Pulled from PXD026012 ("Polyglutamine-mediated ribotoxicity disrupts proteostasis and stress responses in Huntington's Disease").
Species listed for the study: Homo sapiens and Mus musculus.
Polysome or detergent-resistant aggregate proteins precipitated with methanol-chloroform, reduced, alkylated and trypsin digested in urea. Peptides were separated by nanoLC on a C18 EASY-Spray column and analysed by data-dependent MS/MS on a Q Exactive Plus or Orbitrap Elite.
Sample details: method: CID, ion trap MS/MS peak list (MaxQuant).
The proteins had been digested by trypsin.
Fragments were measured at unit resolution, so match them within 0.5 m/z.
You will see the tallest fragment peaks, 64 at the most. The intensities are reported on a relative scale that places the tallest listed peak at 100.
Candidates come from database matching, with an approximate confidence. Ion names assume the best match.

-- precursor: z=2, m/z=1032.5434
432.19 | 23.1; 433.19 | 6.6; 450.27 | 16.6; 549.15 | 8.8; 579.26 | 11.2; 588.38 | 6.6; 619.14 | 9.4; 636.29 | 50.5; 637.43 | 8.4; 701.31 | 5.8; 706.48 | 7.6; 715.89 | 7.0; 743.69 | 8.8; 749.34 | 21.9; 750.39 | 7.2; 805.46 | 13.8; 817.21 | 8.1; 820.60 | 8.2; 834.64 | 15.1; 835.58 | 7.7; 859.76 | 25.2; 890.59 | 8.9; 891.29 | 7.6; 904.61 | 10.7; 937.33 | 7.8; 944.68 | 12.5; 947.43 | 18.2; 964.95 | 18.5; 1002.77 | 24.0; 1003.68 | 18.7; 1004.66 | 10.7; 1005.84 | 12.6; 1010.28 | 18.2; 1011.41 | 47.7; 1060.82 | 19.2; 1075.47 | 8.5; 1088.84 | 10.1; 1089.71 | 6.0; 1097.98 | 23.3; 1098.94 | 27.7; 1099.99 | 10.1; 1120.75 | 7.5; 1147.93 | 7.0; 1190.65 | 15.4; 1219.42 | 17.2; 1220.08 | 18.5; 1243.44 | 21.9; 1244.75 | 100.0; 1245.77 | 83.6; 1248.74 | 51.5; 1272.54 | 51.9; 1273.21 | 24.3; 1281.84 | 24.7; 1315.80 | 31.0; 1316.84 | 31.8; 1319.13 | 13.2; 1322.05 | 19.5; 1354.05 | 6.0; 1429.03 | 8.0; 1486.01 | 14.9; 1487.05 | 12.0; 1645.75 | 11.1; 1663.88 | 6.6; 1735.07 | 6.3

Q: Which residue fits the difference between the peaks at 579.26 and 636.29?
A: A gap of 57.03 fits glycine (G), residue mass 57.02.

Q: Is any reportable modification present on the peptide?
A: The answer is yes: carbamylation on the N-terminus.

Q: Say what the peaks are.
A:
y6 706.48
y7 805.46
y8 904.61
y11 1244.75
y12 1315.80
y14(2+) 743.69
y15(2+) 817.21
y16(2+) 890.59
b3 432.19
b4 579.26
b5 636.29
b6 749.34
b5-NH3 619.14
b3 13C 433.19
b5 13C 637.43
b6 13C 750.39
y11 13C 1245.77
y12 13C 1316.84

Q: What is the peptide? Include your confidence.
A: (carb)-QIFFGLAPGWVVNMADKK
Confidence: 90%

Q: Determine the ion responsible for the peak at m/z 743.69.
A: Ion y14(2+) is the peak at m/z 743.69: the last 14 residues (GLAPGWVVNMADKK), charge 2+.

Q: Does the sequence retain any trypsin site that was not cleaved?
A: 1 (after K17).